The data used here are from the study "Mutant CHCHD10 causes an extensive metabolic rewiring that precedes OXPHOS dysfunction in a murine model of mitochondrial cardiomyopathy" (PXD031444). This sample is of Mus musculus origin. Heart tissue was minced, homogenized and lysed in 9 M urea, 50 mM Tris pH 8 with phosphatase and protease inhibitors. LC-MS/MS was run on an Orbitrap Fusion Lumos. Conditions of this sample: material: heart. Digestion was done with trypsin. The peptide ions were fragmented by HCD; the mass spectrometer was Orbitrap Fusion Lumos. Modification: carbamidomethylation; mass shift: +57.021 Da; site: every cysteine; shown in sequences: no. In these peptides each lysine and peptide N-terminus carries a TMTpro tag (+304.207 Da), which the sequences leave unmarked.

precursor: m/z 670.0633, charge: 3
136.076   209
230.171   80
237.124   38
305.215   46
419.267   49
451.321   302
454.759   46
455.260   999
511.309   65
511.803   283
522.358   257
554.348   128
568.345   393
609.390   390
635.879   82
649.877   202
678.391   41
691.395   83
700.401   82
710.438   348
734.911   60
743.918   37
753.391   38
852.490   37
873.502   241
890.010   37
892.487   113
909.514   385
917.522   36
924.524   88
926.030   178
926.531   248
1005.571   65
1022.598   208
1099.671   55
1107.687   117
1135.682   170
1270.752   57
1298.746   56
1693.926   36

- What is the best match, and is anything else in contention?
  RIYGDIIYTSAK (confident)

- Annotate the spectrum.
  136.076 immonium Y
305.215 whole tag
451.321 y1
455.260 b5(2+)
511.803 b6(2+)
522.358 y2
568.345 b7(2+)
609.390 y3
649.877 b8(2+)
691.395 b9-H2O(2+)
700.401 b9(2+)
710.438 y4
734.911 b10-H2O(2+)
743.918 b10(2+)
873.502 y5
892.487 b5-NH3
909.514 b5
1005.571 b6-NH3
1022.598 b6
1099.671 y7
1107.687 a7
1135.682 b7
1270.752 a8
1298.746 b8

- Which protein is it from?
  Succinate-semialdehyde dehydrogenase, mitochondrial (Aldh5a1, Q8BWF0), residues 161 to 172.